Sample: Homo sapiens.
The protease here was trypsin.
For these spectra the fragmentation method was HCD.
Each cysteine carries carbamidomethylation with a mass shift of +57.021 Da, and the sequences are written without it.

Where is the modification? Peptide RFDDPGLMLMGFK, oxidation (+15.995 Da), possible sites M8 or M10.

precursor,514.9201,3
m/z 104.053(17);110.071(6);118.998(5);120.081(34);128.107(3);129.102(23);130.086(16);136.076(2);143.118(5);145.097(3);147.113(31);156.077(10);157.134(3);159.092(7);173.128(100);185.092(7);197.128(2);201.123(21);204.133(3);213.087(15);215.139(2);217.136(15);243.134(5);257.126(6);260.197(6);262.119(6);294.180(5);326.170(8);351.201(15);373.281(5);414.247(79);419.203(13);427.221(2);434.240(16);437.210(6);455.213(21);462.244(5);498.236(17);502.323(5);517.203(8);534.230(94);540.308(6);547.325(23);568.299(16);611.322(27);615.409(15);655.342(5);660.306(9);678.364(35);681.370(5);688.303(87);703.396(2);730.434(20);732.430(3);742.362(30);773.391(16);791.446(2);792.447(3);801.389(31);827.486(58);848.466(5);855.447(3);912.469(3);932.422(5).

Modified at M10: RFDDPGLMLM(+15.99)GFK. The modification must be on M10, not on M8, to fit y4 at 498.236, y5 at 611.322 and b8 at 932.422.

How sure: 0.99
Peak assignments: 104.05 [M immonium]; 120.08 [F immonium]; 129.10 [y1-H2O]; 130.09 [y1-NH3]; 147.11 [y1]; 185.09 [internal DP-CO]; 213.09 [internal DP]; 294.18 [y2]; 351.20 [y3]; 419.20 [b3]; 434.24 [y4-CH4SO]; 498.24 [y4]; 517.20 [b4-NH3]; 534.23 [b4]; 547.33 [y5-CH4SO]; 611.32 [y5]; 660.31 [a6]; 678.36 [y6-CH4SO]; 688.30 [b6]; 742.36 [y6]; 773.39 [a7]; 791.45 [y7-CH4SO]; 801.39 [b7]; 848.47 [y8-CH4SO]; 855.45 [y7]; 912.47 [y8]; 932.42 [b8]